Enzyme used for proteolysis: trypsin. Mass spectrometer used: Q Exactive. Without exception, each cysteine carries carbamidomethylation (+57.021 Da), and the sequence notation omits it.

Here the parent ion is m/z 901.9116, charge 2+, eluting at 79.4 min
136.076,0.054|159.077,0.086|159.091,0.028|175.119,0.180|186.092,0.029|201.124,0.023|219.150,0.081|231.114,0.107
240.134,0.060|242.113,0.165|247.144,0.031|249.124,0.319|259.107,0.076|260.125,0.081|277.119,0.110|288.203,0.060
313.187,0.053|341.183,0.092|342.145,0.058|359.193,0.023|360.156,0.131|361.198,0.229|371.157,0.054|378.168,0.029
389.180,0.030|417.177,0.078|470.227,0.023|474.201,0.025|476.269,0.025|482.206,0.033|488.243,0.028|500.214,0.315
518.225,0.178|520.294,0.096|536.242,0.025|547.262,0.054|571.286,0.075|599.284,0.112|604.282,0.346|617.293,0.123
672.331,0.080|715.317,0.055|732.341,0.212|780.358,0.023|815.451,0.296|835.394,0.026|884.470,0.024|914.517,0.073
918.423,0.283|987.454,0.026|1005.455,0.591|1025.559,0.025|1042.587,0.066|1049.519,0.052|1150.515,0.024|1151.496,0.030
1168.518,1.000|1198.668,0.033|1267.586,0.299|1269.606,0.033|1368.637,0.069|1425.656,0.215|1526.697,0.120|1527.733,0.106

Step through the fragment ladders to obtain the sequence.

Neutral mass 1801.809 Da (precursor m/z 901.9116, 2+).

y ions read from the C-terminal end; the starting point is water plus a proton (19.018):
y1 175.119: +156.101 = R
y2 361.198: +186.079 = W
y(n) 547.262: +186.064 = perhaps W, or A + D, or E + G (order unknown)
y(n) 604.282: +57.020 = G
y(n) 732.341: +128.059 = Q
y(n) 918.423: +186.082 = W
y(n) 1005.455: +87.032 = S
y(n) 1168.518: +163.063 = Y
y(n) 1267.586: +99.068 = V
y(n) 1368.637: +101.051 = T
y(n) 1425.656: +57.019 = G
y(n) 1526.697: +101.041 = T
The gap from the last y ion to the whole peptide (MH+) is 276.12, which corresponds to perhaps E + F (order unknown)

We read the b series from the N-terminus, starting from a proton (1.007):
b2 277.119: +276.112 = perhaps E + F (order unknown)
b3 378.168: +101.049 = T
b5 536.242: +158.074 = perhaps A + S, or G + T (order unknown)

So far the sequence reads <276.112>TGTVYSWQG<186.064>WR, with masses in place of the unread parts.

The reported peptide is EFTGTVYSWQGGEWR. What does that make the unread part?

The gap of 276.112 is EF, calculated 276.111.
The gap of 186.064 is GE, calculated 186.064.
Peptide mass: 1801.806 Da (calculated).

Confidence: secure, 99%
Fragment matches: 136.076 Y immonium | 159.077 internal-TG | 159.091 W immonium | 175.119 y1 | 201.124 internal-TV | 242.113 internal-TGT-H2O | 249.124 a2 | 259.107 b2-H2O | 260.125 internal-TGT | 277.119 b2 | 359.193 internal-TGTV | 360.156 b3-H2O | 361.198 y2 | 378.168 b3 | 417.177 b4-H2O | 518.225 b5-H2O | 536.242 b5 | 547.262 y4 | 604.282 y5 | 617.293 b6-H2O | 715.317 y6-NH3 | 732.341 y6 | 780.358 b7-H2O | 918.423 y7 | 987.454 y8-H2O | 1005.455 y8 | 1150.515 y9-H2O | 1151.496 y9-NH3 | 1168.518 y9 | 1267.586 y10 | 1368.637 y11 | 1425.656 y12 | 1526.697 y13